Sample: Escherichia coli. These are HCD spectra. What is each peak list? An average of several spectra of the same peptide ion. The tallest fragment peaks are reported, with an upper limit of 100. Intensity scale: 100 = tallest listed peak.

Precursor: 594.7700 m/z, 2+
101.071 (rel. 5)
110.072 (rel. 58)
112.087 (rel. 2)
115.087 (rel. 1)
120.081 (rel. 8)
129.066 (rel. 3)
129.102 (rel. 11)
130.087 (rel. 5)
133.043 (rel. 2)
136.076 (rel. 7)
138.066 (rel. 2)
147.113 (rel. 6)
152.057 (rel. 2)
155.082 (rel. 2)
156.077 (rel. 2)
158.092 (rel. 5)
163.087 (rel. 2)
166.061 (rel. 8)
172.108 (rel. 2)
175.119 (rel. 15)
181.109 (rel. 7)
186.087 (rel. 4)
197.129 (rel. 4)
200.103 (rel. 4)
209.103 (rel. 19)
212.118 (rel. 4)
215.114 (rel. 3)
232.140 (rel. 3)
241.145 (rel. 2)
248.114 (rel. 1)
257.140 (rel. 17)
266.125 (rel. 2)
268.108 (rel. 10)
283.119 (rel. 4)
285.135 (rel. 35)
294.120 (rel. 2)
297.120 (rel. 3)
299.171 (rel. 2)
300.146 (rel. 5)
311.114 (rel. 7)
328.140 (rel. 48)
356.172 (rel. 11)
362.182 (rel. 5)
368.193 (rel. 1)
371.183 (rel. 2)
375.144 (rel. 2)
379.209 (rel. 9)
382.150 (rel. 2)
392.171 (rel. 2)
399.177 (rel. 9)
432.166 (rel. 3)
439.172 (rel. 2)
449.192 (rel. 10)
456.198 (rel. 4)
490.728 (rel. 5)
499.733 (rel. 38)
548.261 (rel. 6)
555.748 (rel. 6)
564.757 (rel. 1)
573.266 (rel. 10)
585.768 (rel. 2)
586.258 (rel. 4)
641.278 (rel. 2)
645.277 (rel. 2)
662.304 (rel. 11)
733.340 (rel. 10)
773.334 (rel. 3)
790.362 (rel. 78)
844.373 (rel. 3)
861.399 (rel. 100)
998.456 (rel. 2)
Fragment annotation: 101.071 = int AG-CO, 110.072 = imm H, 112.087 = imm R-NH3, 120.081 = imm F, 129.066 = int AG, 133.043 = imm C(cam), 158.092 = y1-NH3, 163.087 = a1, 175.119 = y1, 181.109 = int HA-CO, 186.087 = int AN, 200.103 = int AGA, 209.103 = int HA, 215.114 = y2-NH3, 232.140 = y2, 266.125 = int HAG, 300.146 = a2, 328.140 = b2, 371.183 = a3, 375.144 = y3-NH3, 392.171 = y3, 399.177 = b3, 432.166 = y4-NH3, 449.192 = y4, 456.198 = b4, 499.733 = y10 2+, 548.261 = y5, 585.768 = p-H2O 2+, 586.258 = p-NH3 2+, 641.278 = b6, 645.277 = y6-NH3, 662.304 = y6, 733.340 = y7, 773.334 = y8-NH3, 790.362 = y8, 844.373 = y9-NH3, 861.399 = y9, 998.456 = y10
Peptide: [Carbamyl]-FHAGANVGC[Carbamidomethyl]GR (confidence 0.99)
Modifications: carbamylation on the N-terminus and carbamidomethylation on C9
Elemental formula: C48H73N19O15S
Matched intensity: 72%
Species: Escherichia coli